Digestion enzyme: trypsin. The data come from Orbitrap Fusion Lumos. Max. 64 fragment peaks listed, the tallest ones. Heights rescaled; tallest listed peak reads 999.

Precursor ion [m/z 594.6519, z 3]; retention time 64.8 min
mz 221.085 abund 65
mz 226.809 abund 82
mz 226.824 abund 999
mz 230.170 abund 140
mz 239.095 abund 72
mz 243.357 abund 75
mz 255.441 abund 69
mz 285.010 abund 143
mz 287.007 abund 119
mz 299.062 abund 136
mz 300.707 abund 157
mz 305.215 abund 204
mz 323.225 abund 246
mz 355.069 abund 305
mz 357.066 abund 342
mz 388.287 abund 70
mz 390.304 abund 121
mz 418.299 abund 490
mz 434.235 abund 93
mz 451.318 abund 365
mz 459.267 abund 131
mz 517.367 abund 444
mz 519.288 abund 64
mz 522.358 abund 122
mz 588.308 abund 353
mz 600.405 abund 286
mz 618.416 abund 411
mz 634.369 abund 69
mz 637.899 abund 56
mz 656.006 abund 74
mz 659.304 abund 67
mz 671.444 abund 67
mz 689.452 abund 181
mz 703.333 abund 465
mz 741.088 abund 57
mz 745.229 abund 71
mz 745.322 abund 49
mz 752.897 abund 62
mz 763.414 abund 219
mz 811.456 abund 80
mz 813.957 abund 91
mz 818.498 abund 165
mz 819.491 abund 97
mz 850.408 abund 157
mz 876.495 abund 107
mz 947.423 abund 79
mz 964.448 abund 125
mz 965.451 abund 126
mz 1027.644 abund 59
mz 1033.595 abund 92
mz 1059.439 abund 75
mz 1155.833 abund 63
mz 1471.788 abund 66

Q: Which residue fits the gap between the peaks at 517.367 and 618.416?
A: The spacing of 101.049 matches threonine (T), whose residue mass is 101.048.

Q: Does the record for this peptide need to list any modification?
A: Reportable modification: yes; a TMTpro tag on the N-terminus.

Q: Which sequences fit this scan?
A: (+304.21)-LVTAENFDENAVR (99%)

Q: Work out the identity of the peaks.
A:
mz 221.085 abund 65 unassigned
mz 226.809 abund 82 unassigned
mz 226.824 abund 999 unassigned
mz 230.170 abund 140 unassigned
mz 239.095 abund 72 unassigned
mz 243.357 abund 75 unassigned
mz 255.441 abund 69 unassigned
mz 285.010 abund 143 unassigned
mz 287.007 abund 119 unassigned
mz 299.062 abund 136 unassigned
mz 300.707 abund 157 unassigned
mz 305.215 abund 204 cleaved tag
mz 323.225 abund 246 unassigned
mz 355.069 abund 305 unassigned
mz 357.066 abund 342 unassigned
mz 388.287 abund 70 unassigned
mz 390.304 abund 121 a1
mz 418.299 abund 490 b1
mz 434.235 abund 93 unassigned
mz 451.318 abund 365 unassigned
mz 459.267 abund 131 y4
mz 517.367 abund 444 b2
mz 519.288 abund 64 unassigned
mz 522.358 abund 122 unassigned
mz 588.308 abund 353 y5
mz 600.405 abund 286 b3-H2O
mz 618.416 abund 411 b3
mz 634.369 abund 69 unassigned
mz 637.899 abund 56 unassigned
mz 656.006 abund 74 unassigned
mz 659.304 abund 67 unassigned
mz 671.444 abund 67 b4-H2O
mz 689.452 abund 181 b4
mz 703.333 abund 465 y6
mz 741.088 abund 57 unassigned
mz 745.229 abund 71 unassigned
mz 745.322 abund 49 unassigned
mz 752.897 abund 62 unassigned
mz 763.414 abund 219 unassigned
mz 811.456 abund 80 unassigned
mz 813.957 abund 91 unassigned
mz 818.498 abund 165 b5
mz 819.491 abund 97 unassigned
mz 850.408 abund 157 y7
mz 876.495 abund 107 unassigned
mz 947.423 abund 79 y8-NH3
mz 964.448 abund 125 y8
mz 965.451 abund 126 y8 iso1
mz 1027.644 abund 59 unassigned
mz 1033.595 abund 92 unassigned
mz 1059.439 abund 75 unassigned
mz 1155.833 abund 63 unassigned
mz 1471.788 abund 66 unassigned

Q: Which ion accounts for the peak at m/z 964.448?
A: The ion at m/z 964.448 is y8, corresponding to the last 8 residues (NFDENAVR), charge 1+.

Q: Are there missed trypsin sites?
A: The peptide contains none.

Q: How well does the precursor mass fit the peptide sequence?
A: Computed m/z 594.6499, giving +3.3 ppm error.

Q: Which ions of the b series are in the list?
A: b1, b2, b3, b4 and b5.